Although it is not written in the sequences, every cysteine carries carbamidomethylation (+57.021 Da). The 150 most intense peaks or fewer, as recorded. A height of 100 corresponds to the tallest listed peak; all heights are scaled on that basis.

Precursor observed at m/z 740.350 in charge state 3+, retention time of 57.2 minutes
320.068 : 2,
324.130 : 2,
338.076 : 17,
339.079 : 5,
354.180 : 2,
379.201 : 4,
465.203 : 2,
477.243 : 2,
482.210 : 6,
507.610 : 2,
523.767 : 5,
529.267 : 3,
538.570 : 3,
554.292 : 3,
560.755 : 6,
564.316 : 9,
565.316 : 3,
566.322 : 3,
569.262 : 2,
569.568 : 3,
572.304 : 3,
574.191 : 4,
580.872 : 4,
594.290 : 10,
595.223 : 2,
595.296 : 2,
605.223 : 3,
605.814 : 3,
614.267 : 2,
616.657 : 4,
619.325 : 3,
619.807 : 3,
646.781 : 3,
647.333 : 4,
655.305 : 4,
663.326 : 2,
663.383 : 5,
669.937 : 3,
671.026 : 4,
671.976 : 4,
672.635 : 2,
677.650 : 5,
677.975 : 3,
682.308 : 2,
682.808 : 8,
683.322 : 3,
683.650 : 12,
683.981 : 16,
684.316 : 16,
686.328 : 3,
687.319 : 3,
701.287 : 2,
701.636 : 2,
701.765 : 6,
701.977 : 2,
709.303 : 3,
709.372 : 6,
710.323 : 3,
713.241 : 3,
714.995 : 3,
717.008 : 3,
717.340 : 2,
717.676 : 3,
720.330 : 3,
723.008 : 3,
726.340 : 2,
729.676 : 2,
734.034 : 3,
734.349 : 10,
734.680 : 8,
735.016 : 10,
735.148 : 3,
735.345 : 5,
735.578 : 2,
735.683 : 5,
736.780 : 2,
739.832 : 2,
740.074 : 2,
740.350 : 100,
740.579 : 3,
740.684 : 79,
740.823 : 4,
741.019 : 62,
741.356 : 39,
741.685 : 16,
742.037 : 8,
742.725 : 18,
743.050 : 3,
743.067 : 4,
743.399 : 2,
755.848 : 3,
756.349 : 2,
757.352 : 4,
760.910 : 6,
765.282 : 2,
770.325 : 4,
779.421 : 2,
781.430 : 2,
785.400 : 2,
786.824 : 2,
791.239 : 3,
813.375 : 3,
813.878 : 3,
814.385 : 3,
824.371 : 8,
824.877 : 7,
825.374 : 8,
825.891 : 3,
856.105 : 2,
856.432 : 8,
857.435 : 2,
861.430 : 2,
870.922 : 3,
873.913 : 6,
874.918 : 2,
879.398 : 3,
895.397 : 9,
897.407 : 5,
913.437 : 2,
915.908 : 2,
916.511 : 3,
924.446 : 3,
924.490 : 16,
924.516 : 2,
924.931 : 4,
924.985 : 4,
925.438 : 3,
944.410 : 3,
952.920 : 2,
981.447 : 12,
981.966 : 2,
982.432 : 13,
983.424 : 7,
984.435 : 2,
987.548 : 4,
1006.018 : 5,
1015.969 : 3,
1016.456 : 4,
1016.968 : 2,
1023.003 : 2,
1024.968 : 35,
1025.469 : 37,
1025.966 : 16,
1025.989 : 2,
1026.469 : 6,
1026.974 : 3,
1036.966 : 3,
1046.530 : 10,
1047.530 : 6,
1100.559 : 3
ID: AVSNTVHFPFHSWDISSCK [99%]
PTMs: only the fixed ones | Molecular formula: C100H143N27O29S | Calculated monoisotopic mass: 2218.0266 Da | Cleavages seen: 14 of 18 | Observed mass: 2218.028 Da
Marked peaks: 740.350 is parent+++ | 740.684 is parent+++ 13C | 741.019 is parent+++ 13C2 | 741.356 is parent+++ 13C3 | 1025.469 is y17++ 13C | 1024.968 is y17++ | 1025.966 is y17++ 13C2 | 683.981 is y17+++ 13C | 684.316 is y17+++ 13C2 | 982.432 is y8 | 683.650 is y17+++ | 981.447 is y16++ | 594.290 is y5 | 734.349 is parent-H2O+++ | 735.016 is parent-H2O+++ 13C2 | 895.397 is y7 | 734.680 is parent-H2O+++ 13C | 824.371 is y13++ | 856.432 is b8 | 825.374 is y13++ 13C2 | 824.877 is y13++ 13C | 709.372 is b7 | 1026.469 is y17++ 13C3 | 873.913 is y14++ | 735.345 is parent-H2O+++ 13C3 | 770.325 is int PFHSWD | 1016.456 is y17-NH3++ | 554.292 is b6-H2O | 814.385 is b14++ 13C2 | 572.304 is b6 | 1036.966 is b18++ | 755.848 is y12++ | 813.375 is b14++ | 1100.559 is b10 | 1015.969 is y17-H2O++ | 813.878 is b14++ 13C | 924.446 is y15++ | 913.437 is b16++ | 595.296 is y5 13C | 857.435 is b8 13C | 354.180 is b4-H2O | 756.349 is y12++ 13C | 915.908 is y15-NH3++ | 682.308 is y11++ | 477.243 is b9++

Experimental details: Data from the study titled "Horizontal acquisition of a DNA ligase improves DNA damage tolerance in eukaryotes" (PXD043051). Organism of origin: Adineta vaga. Recorded for this sample: material: whole animal soluble protein extract. For digestion, trypsin was used. These spectra were measured on timsTOF Pro.